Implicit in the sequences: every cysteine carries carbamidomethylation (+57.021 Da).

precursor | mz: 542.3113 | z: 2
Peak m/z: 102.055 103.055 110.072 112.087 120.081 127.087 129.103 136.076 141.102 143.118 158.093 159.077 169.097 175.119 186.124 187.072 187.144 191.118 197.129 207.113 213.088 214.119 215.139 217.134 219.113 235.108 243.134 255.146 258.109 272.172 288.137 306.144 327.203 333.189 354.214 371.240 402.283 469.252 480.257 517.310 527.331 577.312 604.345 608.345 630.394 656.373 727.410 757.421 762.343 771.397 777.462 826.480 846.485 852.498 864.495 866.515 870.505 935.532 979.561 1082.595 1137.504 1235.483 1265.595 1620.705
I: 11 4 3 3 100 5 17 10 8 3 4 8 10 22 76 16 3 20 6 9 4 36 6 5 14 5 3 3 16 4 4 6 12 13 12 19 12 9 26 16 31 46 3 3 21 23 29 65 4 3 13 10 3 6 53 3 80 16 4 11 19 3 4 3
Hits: {"NVLTEGVPVR": 0.98}
Mods: none | Molecular formula: C47H82N14O15 | Precursor mass error: -0.3 ppm | Backbone bonds with an ion: 6 of 9 | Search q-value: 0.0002 | Measured neutral mass: 1082.608 Da
Explained peaks:
y8	870.505
a2	186.124
y7	757.421
b2	214.119
y5	527.331
y6	656.373
y1	175.119
y3	371.240
b3	327.203
y3-17	354.214
immonium E	102.055
y8-18	852.498
y1-17	158.093
immonium R-17	112.087

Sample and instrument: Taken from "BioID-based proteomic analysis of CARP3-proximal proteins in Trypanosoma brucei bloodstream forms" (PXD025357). The analysed material came from Trypanosoma brucei. Sample conditions: material: cells; time: bloodstream form. Enzymatic digestion was performed using trypsin. Instrument: Q Exactive. Fragment m/z values are singly charged equivalents where a charge could be assigned, and as recorded otherwise.